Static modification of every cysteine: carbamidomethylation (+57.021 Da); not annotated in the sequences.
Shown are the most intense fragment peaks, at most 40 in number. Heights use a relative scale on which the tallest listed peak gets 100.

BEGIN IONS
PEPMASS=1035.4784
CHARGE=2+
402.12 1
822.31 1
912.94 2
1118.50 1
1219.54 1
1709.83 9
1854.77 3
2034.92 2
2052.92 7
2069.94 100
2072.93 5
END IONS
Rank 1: NMDPLNDNVTSLLNASSDK, carrying a sodium ion in place of a proton (+21.982 Da) at an undetermined site - 40%
Neutral mass: 2068.942 Da
Ions assigned:
822.31	b7
912.94	y17^2
1709.83	y16
2069.94	parent

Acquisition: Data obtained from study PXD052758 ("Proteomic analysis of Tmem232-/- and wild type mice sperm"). Source organism: Mus musculus. Recorded for this sample: material: sperm from caudal epididymis; time: 8 weeks old; multiplexed genotypes: Tmem232 knockout and wild type. Protease for the digest: trypsin. MS/MS acquired on timsTOF Pro. These are deconvoluted peaks, so an ion of higher charge, the precursor included, can appear at its 1+ m/z.